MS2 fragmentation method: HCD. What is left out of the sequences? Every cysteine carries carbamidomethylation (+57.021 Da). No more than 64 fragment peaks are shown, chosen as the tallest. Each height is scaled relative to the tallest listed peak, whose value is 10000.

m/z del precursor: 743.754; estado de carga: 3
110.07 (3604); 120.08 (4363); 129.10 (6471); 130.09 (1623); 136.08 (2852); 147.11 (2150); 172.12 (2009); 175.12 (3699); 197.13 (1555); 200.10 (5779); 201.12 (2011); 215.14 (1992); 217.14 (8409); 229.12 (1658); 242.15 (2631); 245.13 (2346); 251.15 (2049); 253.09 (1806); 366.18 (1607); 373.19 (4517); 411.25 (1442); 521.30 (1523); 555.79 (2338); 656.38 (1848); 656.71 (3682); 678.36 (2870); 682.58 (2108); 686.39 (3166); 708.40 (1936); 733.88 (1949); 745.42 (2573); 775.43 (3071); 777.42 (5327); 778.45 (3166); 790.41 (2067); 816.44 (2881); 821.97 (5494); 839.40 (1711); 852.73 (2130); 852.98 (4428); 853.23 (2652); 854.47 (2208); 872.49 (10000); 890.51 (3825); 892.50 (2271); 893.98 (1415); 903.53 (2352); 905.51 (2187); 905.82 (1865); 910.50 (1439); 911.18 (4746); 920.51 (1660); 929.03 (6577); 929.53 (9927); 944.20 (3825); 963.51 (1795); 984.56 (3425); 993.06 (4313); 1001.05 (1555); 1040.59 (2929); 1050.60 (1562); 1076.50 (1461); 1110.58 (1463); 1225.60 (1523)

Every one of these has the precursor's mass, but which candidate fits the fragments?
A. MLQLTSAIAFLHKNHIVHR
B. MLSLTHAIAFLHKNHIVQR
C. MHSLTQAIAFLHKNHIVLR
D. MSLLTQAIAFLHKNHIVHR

A fits best. Ion matches (b and y): 13 for A, 3 for B, 1 for C and 7 for D.

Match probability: 0.99
Matched peaks:
  175.12 y(1)
  411.25 y(3)
  775.43 y(6)
  903.53 y(7)
  1040.59 y(8)
  686.39 y(11)^2
  778.45 y(13)^2
  821.97 y(14)^2
  872.49 y(15)^2
  929.03 y(16)^2
  993.06 y(17)^2
  245.13 b(2)
  373.19 b(3)
  920.51 y(16)-NH3^2
  984.56 y(17)-NH3^2
  217.14 a(2)
  110.07 imm(H)
  120.08 imm(F)
  929.53 y(16)^2 isotope